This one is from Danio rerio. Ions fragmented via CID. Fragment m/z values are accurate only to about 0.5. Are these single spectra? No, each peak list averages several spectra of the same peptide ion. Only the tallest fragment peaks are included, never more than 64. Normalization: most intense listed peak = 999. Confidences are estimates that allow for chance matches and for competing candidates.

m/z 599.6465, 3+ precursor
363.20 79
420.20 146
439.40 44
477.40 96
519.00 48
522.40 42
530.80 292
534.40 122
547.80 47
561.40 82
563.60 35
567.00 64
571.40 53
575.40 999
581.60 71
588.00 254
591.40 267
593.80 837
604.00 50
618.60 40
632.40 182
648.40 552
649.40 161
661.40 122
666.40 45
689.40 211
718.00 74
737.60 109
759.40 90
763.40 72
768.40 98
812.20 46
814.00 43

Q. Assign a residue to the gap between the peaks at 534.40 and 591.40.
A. The gap is 57.00, which matches glycine (G), residue mass 57.02.

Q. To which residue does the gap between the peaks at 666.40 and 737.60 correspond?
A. The observed gap, 71.20, agrees with the residue mass of alanine (A), 71.04.

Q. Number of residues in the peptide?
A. A total of 19 residues.

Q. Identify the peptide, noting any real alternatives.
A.
* EARPIVAPSDIGGGGGTSR: 99%

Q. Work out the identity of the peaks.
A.
363.20 → y3
420.20 → y4
477.40 → y5
519.00 → b10(2+)
530.80 → y12(2+)
534.40 → y6
575.40 → b11(2+)
591.40 → y7
593.80 → parent-18(3+)
604.00 → b12(2+)
632.40 → b13(2+)
648.40 → y8
649.40 → y8 13C
666.40 → b6
689.40 → b15(2+)
718.00 → b16(2+)
737.60 → b7
759.40 → b17-18(2+)
768.40 → b17(2+)
812.20 → b18(2+)

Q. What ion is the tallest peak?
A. m/z 575.40 is assigned as b11(2+), that is, the first 11 residues (EARPIVAPSDI), charge 2+.

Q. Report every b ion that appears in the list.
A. b6, b7, b10, b11, b12, b13, b15, b16, b17 and b18.

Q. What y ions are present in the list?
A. y3, y4, y5, y6, y7, y8 and y12.